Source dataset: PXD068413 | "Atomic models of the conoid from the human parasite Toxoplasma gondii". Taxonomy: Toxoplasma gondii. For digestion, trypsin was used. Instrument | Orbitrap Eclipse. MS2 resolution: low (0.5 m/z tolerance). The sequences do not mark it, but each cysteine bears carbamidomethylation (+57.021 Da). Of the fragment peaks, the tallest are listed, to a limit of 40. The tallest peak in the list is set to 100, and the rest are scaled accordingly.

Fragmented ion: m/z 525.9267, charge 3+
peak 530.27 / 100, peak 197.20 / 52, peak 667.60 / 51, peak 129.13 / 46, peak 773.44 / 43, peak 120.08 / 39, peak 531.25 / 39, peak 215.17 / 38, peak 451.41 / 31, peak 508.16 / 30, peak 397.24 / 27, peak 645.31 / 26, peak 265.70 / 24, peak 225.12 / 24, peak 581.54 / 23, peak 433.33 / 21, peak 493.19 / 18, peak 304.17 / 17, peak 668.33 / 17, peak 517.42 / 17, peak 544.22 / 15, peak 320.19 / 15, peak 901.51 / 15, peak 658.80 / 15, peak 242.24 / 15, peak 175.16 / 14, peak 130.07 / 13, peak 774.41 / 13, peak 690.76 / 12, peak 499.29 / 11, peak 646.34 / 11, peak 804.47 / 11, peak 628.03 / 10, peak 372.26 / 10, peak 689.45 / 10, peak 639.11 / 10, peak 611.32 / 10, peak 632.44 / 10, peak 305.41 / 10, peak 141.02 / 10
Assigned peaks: imm. F at 120.08, y(1) at 175.16, a(2) at 215.17, b(2)-H2O at 225.12, y(4)++ at 265.70, y(2) at 304.17, b(4)-H2O at 397.24, y(3) at 433.33, y(7)++ at 451.41, y(8)++ at 508.16, y(4) at 530.27, y(4) M+1 at 531.25, b(5)-H2O at 544.22, y(9)++ at 581.54, b(11)-H2O++ at 628.03, y(10)++ at 639.11, y(5) at 645.31, y(5) M+1 at 646.34, y(11)++ at 667.60, y(6) at 773.44, y(6) M+1 at 774.41, y(7) at 901.51
Putative IDs: {"ELGDFLKQDPEER": "99%"}
PTMs: none; Chemical formula: C68H106N18O25; Calculated monoisotopic mass: 1574.7577 Da; Error: +0.4 ppm; Matched intensity: 67%; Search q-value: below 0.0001; Neutral mass: 1574.758 Da; Stretches of unproven order: E1-L2